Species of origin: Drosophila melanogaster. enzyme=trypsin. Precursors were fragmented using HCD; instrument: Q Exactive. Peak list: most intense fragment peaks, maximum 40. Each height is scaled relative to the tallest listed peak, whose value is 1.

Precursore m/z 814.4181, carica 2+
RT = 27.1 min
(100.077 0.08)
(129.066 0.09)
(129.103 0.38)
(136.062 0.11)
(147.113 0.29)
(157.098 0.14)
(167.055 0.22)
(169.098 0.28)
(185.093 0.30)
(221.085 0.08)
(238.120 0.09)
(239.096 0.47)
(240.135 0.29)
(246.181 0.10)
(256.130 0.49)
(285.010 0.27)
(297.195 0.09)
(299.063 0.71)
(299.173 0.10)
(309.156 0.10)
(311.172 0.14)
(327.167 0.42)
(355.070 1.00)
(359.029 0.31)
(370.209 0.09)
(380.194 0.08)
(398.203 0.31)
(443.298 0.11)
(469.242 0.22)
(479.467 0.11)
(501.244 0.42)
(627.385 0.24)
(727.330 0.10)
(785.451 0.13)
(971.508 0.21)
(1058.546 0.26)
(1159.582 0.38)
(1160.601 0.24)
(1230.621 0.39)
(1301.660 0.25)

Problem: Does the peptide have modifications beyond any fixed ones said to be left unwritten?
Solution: None to report.

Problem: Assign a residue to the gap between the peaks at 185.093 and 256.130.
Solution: With a residue mass of 71.037, alanine (A) matches the gap of 71.037.

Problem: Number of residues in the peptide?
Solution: Residue count: 18.

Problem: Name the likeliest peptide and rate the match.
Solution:
#1 SPAAAATSADASPSPAKK	near certain

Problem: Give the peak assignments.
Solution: y1-H2O+ = 129.103, y1+ = 147.113, a2+ = 157.098, int PA = 169.098, b2+ = 185.093, b3-H2O+ = 238.120, int PAA = 240.135, b3+ = 256.130, a4+ = 299.173, b4-H2O+ = 309.156, int PAAA = 311.172, b4+ = 327.167, a5+ = 370.209, b5-H2O+ = 380.194, b5+ = 398.203, y4+ = 443.298, b6+ = 469.242, y6+ = 627.385, y8+ = 785.451, y10+ = 971.508, y11+ = 1058.546, y12+ = 1159.582, y13+ = 1230.621, y14+ = 1301.660

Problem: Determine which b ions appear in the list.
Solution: b2, b3, b4, b5 and b6.

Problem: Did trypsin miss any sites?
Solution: No cut occurred after K17, so the count is 1.

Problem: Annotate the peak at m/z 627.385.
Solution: It is y6+ at m/z 627.385: the last 6 residues (PSPAKK), charge 1+.